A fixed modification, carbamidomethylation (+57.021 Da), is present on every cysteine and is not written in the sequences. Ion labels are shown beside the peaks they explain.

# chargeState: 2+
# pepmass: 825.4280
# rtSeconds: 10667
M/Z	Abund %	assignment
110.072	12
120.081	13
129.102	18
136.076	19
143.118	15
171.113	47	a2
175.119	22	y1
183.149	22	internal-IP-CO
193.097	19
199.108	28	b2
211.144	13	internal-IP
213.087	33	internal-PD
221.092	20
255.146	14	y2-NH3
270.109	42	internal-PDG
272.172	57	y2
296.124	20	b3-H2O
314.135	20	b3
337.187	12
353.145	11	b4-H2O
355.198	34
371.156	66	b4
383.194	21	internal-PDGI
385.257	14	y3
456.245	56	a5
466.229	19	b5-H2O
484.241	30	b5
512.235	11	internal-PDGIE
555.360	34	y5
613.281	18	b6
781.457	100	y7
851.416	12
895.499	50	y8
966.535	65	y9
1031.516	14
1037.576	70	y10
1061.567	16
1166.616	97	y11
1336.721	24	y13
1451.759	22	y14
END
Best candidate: TPDGIEAANPEGLIPR
Confidence in the match: 99%
Alternative assignments: none in contention
Modified residues: none
Precursor mass error: -0.4 ppm
Bond coverage: 12 of 15
Protein match: Delta-aminolevulinic acid dehydratase (hemB, A0ABR4RIH1)
Precursor neutral mass: 1648.841 Da
Order taken from the database: T1-P2, P10-E11, G12-L13

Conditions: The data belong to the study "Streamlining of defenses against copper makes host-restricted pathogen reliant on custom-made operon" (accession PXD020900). The sample was taken from Bordetella bronchiseptica. Sample details: material: cells; medium: Stainer-Scholte medium. The proteins underwent trypsin digestion. Note that the instrument was Q Exactive.